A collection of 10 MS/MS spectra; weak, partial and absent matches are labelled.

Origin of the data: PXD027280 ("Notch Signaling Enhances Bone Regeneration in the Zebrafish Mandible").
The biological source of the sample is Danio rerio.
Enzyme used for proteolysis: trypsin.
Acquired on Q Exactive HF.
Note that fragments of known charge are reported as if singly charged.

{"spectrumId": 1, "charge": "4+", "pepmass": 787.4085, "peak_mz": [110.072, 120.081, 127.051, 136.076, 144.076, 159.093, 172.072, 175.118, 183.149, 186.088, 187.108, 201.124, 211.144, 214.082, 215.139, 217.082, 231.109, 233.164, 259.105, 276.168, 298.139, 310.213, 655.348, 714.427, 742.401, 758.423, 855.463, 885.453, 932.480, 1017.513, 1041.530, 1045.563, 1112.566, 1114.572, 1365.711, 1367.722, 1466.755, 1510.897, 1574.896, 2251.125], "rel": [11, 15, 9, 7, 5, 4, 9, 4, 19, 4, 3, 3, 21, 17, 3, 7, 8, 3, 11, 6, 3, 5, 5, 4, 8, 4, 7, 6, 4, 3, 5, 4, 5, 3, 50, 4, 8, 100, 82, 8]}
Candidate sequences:
#1 [+57.0215]-NSPLVSELSLFDIAHTPGVAADLSHIETR: 35%
#2 anything else: 65%
Marked peaks: 110.07: immonium H, 120.08: immonium F, 144.08: a1, 172.07: b1, 175.12: y1, 231.11: a2, 259.11: b2, 276.17: y2, 310.21: int PLV, 655.35: b6, 855.46: y7, 1041.53: y9, 1112.57: y10, 1365.71: y13, 1466.76: y14

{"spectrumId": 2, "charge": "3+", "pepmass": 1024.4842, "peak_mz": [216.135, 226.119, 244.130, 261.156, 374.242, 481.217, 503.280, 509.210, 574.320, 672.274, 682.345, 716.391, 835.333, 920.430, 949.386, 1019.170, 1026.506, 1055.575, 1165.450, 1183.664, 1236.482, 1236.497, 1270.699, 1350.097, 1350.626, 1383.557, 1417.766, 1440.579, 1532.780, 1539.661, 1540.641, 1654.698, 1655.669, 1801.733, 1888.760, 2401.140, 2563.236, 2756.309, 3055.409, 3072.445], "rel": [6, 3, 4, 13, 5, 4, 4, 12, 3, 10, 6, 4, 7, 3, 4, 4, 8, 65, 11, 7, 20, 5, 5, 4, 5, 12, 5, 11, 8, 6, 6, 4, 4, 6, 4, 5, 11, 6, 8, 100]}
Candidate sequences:
#1 DAQH[+57.0215]YYNSEAFGVDFSKPEIAAAEINK: 55%
#2 D[+57.0215]AQHYYNSEAFGVDFSKPEIAAAEINK: 15%
#3 anything else: 30%
Marked peaks for the first candidate: 216.14: int SK, 244.13: y2-NH3, 261.16: y2, 374.24: y3, 481.22: a4, 503.28: y4, 509.21: b4, 574.32: y5, 672.27: b5, 716.39: y7, 835.33: b6, 949.39: b7, 1055.58: y10, 1165.45: b9, 1183.66: y11, 1236.50: b10, 1270.70: y12, 1383.56: b11, 1417.77: y13, 1440.58: b12, 1532.78: y14, 1539.66: b13, 1654.70: b14, 1801.73: b15, 1888.76: b16, 2563.24: y23

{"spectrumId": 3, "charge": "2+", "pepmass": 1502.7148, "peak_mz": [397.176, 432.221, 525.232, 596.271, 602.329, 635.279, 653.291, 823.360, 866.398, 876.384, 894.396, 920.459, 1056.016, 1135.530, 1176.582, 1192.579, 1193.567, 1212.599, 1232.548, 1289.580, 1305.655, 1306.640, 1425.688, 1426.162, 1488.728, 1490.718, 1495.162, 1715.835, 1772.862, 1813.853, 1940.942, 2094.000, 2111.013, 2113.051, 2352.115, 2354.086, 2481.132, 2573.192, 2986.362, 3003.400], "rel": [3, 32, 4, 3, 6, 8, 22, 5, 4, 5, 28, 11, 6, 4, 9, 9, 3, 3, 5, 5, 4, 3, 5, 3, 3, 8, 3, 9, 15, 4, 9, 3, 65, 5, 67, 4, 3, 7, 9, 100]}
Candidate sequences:
#1 GPP[+15.9949]GEAGAP[+15.9949]GAP[+15.9949]GPAGPQGQLGSQGFNGLP[+15.9949]GSR: 35%
#2 anything else: 65%
Marked peaks: 432.22: y4, 525.23: b6, 602.33: y6, 635.28: b8-H2O, 653.29: b8, 823.36: b10, 866.40: a11, 876.38: b11-H2O, 894.40: b11, 920.46: y9, 1056.02: y22++, 1135.53: y11, 1176.58: y25++, 1192.58: y12, 1232.55: b15, 1289.58: b16, 1305.66: y13, 1425.69: y31++, 1490.72: y15, 1715.84: y17, 1772.86: y18, 1940.94: y20, 2094.00: y22-NH3, 2111.01: y22, 2352.12: y25, 2573.19: b29

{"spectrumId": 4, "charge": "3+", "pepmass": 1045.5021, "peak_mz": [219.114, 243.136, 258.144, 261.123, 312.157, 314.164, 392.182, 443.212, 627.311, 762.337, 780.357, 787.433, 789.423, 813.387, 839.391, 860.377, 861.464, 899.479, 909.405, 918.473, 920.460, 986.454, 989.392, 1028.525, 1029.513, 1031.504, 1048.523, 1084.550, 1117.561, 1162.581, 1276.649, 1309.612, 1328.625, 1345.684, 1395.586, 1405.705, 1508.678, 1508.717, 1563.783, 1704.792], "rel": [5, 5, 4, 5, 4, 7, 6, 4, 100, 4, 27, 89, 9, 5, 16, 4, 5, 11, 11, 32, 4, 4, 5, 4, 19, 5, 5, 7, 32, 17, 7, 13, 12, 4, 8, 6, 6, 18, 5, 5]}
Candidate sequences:
#1 AFSDPYVETTQSSLVYDLAQMPNGTTGIK picked at isotope +1: 85%
#2 AFSDPYVETTQ[+0.9840]SSLVYDLAQMPNGTTGIK: 5%
Modified residues: none
Matched intensity: 51%
Marked peaks for the first candidate: 219.11: b2, 261.12: int PY, 392.18: int YVE, 762.34: b7-H2O, 780.36: b7, 787.43: y8, 909.41: b8, 918.47: y9, 1028.53: y10-H2O, 1029.51: y10-NH3, 1117.56: y11, 1345.68: y13, 1395.59: b13-H2O, 1405.71: y26-H2O++, 1508.68: b14-H2O, 1508.72: y14

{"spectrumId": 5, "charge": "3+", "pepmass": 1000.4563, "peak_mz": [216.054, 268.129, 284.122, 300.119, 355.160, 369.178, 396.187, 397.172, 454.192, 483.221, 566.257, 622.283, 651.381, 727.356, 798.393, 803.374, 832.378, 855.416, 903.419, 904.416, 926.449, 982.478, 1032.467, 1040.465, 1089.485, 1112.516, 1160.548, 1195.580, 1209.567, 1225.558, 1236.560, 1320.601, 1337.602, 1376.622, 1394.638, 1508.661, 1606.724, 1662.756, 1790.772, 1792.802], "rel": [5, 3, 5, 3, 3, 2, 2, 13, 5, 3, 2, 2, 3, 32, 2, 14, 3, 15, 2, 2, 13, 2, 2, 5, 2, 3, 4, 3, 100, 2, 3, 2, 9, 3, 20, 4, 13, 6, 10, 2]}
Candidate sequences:
#1 GAP[+15.9949]GPP[+15.9949]GPSGPQGFTGPP[+15.9949]GEPGEAGAP[+15.9949]GPMGPR: 35%
#2 anything else: 65%
Marked peaks: 268.13: int P[+15.9949]GP, 284.12: int GEP, 300.12: int P[+15.9949]GE, 355.16: int P[+15.9949]GPS, 369.18: int TGPP[+15.9949], 396.19: b5, 397.17: int PP[+15.9949]GE, 454.19: int P[+15.9949]GEPG, 483.22: int PGEAGA, 566.26: b7, 727.36: y7, 798.39: y8, 803.37: y17++, 855.42: y9, 904.42: b11, 926.45: y10, 1032.47: b12, 1089.49: b13, 1112.52: y12, 1209.57: y13, 1236.56: b14, 1320.60: b15-NH3, 1337.60: b15, 1376.62: b16-H2O, 1394.64: b16, 1508.66: y16, 1662.76: y18, 1790.77: b20

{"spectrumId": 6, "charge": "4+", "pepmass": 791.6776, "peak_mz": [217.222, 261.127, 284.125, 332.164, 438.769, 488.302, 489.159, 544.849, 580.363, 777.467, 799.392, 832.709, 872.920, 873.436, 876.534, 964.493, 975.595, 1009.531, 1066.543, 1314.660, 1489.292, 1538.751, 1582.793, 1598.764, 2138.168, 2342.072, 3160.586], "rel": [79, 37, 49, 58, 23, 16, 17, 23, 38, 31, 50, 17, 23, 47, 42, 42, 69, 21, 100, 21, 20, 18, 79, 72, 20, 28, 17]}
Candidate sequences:
#1 ILSHNVIVVIAM[+15.9949]LFPADFTPEVH[+57.0215]VSVDK: 25%
#2 ILSHNVIVVIAM[+15.9949]LFPADFTPEVHVSVD[+57.0215]K: 5%
#3 anything else: 70%
Marked peaks for the first candidate: 261.13: int M[+15.9949]L, 284.13: int PAD, 332.16: int IAM[+15.9949], 438.77: b8++, 488.30: b9++, 544.85: b10++, 580.36: b11++, 777.47: b7, 799.39: y14++, 872.92: y15++, 876.53: b8, 975.60: b9, 1066.54: y9, 1314.66: y11

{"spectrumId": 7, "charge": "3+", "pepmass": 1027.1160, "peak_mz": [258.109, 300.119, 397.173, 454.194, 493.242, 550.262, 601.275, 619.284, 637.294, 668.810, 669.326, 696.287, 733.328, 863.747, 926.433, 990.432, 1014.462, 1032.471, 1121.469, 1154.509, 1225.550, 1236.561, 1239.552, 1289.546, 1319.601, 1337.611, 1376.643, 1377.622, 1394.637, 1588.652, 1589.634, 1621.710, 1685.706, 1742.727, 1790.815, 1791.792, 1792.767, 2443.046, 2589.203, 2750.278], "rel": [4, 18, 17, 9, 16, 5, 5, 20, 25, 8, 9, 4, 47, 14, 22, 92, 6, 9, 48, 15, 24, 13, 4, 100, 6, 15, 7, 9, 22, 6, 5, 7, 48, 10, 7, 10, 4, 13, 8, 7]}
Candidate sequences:
#1 GPP[+15.9949]GPAGSP[+15.9949]GPQGFTGPP[+15.9949]GEP[+15.9949]GEP[+15.9949]GSP[+15.9949]GPM[+15.9949]GSR: 35%
#2 anything else: 65%
Marked peaks: 258.11: int GSP[+15.9949], 300.12: int P[+15.9949]GE, 397.17: int PP[+15.9949]GE, 493.24: b6, 550.26: b7, 619.28: b8-H2O, 637.29: b8, 733.33: y7, 926.43: y10-CH4SO, 990.43: y10, 1014.46: b12-H2O, 1032.47: b12, 1225.55: y13-CH4SO, 1236.56: b14, 1289.55: y13, 1319.60: b15-H2O, 1337.61: b15, 1377.62: b16-NH3, 1394.64: b16, 1588.65: y16, 1621.71: y17-CH4SO, 1685.71: y17, 1742.73: y18, 1790.82: b20, 2443.05: y25

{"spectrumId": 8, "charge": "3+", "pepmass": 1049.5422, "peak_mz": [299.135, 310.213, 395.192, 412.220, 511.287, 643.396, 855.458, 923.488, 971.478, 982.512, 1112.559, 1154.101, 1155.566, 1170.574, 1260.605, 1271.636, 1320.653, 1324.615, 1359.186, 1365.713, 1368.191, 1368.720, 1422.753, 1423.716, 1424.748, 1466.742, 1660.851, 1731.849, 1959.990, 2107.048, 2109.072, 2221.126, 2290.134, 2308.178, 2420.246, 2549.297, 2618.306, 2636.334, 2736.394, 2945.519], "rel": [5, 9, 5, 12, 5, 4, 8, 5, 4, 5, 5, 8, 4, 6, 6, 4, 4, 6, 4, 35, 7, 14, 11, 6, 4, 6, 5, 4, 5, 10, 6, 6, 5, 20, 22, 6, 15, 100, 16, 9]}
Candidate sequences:
#1 NSPLVSELSLFDIAH[+57.0215]TPGVAADLSHIETR: 85%
#2 anything else: 15%
Modified residues: carbamidomethylation on H15
Precursor error: +0.1 ppm
Matched intensity: 72%
Marked peaks: 299.14: b3, 310.21: int PLV, 395.19: b4-NH3, 412.22: b4, 511.29: b5, 855.46: y7, 971.48: y18-H2O++, 982.51: y27+++, 1112.56: y10, 1154.10: y21++, 1359.19: y25-H2O++, 1365.71: y13, 1368.19: y25++, 1424.75: y26++, 1466.74: y14, 1660.85: y15, 1731.85: y16, 1959.99: y18, 2107.05: y19, 2290.13: y21-NH3, 2420.25: y22, 2549.30: y23, 2618.31: y24-H2O, 2636.33: y24, 2945.52: y27

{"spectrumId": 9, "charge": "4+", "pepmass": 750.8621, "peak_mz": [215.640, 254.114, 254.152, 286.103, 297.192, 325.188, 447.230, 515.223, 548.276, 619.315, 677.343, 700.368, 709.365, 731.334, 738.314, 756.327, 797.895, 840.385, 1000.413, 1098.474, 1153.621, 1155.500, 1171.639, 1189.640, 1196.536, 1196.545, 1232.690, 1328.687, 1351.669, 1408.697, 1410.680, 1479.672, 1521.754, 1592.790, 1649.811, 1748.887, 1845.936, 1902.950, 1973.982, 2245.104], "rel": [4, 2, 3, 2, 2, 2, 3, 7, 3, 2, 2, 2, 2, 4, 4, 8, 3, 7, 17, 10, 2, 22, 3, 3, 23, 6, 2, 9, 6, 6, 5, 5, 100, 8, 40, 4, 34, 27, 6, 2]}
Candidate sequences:
#1 GDRGEPGSP[+15.9949]GTAGPVGAP[+15.9949]GPNGPSGAVGRP[+15.9949]GNR: 35%
#2 anything else: 65%
Marked peaks: 254.15: int GPV, 325.19: int AGPV, 515.22: b5, 619.32: y13-NH3++, 731.33: b17-H2O++, 738.31: b8-H2O, 756.33: b8, 1098.47: b12, 1155.50: b13, 1351.67: y14, 1408.70: y15, 1479.67: b17, 1521.75: y16, 1592.79: y17, 1649.81: y18, 1748.89: y19, 1845.94: y20, 1902.95: y21, 1973.98: y22, 2245.10: y25

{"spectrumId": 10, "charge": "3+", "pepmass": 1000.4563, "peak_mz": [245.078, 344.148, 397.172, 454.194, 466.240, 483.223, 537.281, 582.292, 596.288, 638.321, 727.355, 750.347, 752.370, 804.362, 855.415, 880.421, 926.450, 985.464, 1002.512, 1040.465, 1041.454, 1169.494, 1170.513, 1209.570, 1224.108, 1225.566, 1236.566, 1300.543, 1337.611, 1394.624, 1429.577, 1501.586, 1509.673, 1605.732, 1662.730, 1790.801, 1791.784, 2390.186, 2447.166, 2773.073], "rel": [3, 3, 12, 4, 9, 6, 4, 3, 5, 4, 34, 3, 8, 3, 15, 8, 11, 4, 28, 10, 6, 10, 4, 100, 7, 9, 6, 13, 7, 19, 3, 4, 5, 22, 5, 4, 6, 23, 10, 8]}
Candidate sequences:
#1 GAPGP[+15.9949]P[+15.9949]GPSGPQGFTGPP[+15.9949]GEPGEAGAP[+15.9949]GPMGPR: 15%
#2 GAP[+15.9949]GPP[+15.9949]GPSGPQGFTGP[+15.9949]PGEPGEAGAP[+15.9949]GPMGPR: 15%
#3 anything else: 70%
Marked peaks for the first candidate: 397.17: int PP[+15.9949]GE, 454.19: int P[+15.9949]GEPG, 483.22: int PGEAGA, 596.29: y13-H2O++, 727.36: y7, 750.35: b9, 855.42: y9, 926.45: y10, 1209.57: y13, 1236.57: b14, 1337.61: b15, 1394.62: b16, 1605.73: y17, 1790.80: b20